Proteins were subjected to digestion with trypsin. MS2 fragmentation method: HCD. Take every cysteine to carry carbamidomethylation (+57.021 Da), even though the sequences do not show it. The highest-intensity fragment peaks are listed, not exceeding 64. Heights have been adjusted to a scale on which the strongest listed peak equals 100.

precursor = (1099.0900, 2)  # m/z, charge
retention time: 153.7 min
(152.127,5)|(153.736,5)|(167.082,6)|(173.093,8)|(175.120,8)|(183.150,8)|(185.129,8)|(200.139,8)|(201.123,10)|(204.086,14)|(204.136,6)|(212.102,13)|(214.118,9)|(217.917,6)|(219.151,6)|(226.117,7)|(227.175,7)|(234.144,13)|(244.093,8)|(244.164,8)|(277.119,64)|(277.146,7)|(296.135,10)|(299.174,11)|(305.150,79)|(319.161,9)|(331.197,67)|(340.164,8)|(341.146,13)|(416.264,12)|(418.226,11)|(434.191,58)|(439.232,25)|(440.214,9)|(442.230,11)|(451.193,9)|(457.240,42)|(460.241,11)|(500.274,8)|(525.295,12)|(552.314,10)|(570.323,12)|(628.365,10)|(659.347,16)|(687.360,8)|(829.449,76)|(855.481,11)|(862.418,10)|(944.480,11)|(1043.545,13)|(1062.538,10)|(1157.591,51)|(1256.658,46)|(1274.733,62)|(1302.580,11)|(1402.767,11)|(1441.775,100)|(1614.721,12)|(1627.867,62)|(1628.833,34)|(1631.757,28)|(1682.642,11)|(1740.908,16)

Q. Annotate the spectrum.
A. 175.12 is y1; 416.26 is y4; 659.35 is y7; 829.45 is y9; 944.48 is y10; 1043.55 is y11; 1157.59 is y12; 1256.66 is y13; 1441.78 is y15; 1627.87 is y16; 173.09 is b2; 457.24 is b5; 570.32 is b6; 439.23 is b5-H2O; 440.21 is b5-NH3; 552.31 is b6-H2O; 244.16 is a3; 185.13 is AL internal; 214.12 is VN internal; 244.09 is GGE internal; 299.17 is NAL internal

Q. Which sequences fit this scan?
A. {"TAVNALWGKVNVDAVGGEALGR": "very strong, 99%"}

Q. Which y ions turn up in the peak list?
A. y1, y4, y7, y9, y10, y11, y12, y13, y15 and y16.